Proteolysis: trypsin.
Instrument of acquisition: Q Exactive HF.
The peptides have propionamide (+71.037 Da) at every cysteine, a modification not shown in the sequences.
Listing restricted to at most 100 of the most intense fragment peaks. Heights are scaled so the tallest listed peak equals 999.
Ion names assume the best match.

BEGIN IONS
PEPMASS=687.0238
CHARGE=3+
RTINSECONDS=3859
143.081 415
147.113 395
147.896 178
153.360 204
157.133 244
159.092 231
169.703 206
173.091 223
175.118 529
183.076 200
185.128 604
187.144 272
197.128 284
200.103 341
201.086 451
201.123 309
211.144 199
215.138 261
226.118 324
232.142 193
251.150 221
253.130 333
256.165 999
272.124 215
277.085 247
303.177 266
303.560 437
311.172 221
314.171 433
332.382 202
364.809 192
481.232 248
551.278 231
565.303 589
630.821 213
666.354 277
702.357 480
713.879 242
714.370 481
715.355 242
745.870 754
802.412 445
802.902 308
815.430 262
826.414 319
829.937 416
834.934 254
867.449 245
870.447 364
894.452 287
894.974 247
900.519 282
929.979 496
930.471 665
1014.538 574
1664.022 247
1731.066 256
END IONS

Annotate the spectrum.
147.113	y1
565.303	y5
702.357	y6
1014.538	y9
630.821	y11++
745.870	y13++
802.412	y14++
143.081	b2
256.165	b3
314.171	int LAE

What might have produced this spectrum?
AALAEITEM[Oxidation]VAQLHGTM[Oxidation]IK
Confidence: 99%
Other possibilities: none

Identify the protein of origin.
FERM, ARHGEF and pleckstrin domain-containing protein 1 (FARP1, A0ABI0P3S2), residues 717 to 735.